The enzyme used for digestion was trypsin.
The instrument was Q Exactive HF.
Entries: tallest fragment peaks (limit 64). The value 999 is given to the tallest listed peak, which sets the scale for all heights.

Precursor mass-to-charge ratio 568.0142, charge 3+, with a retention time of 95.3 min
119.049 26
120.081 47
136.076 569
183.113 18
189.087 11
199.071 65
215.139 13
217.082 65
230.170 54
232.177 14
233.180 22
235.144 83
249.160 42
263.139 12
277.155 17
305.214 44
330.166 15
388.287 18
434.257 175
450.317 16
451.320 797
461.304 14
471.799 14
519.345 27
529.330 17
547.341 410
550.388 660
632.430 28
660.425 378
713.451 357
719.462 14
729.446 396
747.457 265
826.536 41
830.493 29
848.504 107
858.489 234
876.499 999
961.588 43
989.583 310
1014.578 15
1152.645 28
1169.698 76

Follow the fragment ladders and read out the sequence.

The precursor has m/z 568.0142 and charge 3+, which gives a neutral mass of 1701.021 Da.

In the y series, reading runs from the C-terminus and begins at water plus a proton (19.018):
y1 451.320: +432.302 = K(+304.21)
y2 550.388: +99.068 = V
y3 713.451: +163.063 = Y
y4 826.536: +113.085 = L/I
Step from the last y ion to MH+: 875.49 = residues not identified by this step

The b-ion series, read from the N-terminus, with a start of 1.007 (one proton):
b1 434.257: +433.250 = E with the terminal +304.21
b2 547.341: +113.084 = L/I
b3 660.425: +113.084 = L/I
b4 747.457: +87.032 = S
b5 876.499: +129.042 = E
b6 989.583: +113.084 = L/I
b7 1152.645: +163.062 = Y
From the last b ion to the whole peptide (MH+, less water): 531.37 = a gap that may be K(+304.21) + V (this step gives no order)

Matched to (tmtpro)-ELLSELYVK(tmtpro), 1701.021 Da calc. The mass differences alone cannot distinguish L from I.

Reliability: 0.99
Assigned peaks: 136.076 Imm-Y | 189.087 internal-SE-28 | 199.071 internal-SE-18 | 217.082 internal-SE | 235.144 internal-YV-28 | 249.160 internal-LY-28 | 263.139 internal-YV | 277.155 internal-LY | 305.214 cleaved tag | 330.166 internal-LSE | 434.257 b1 | 451.320 y1 | 519.345 a2 | 529.330 b2-18 | 547.341 b2 | 550.388 y2 | 632.430 a3 | 660.425 b3 | 713.451 y3 | 719.462 a4 | 729.446 b4-18 | 747.457 b4 | 826.536 y4 | 848.504 a5 | 858.489 b5-18 | 876.499 b5 | 961.588 a6 | 989.583 b6 | 1152.645 b7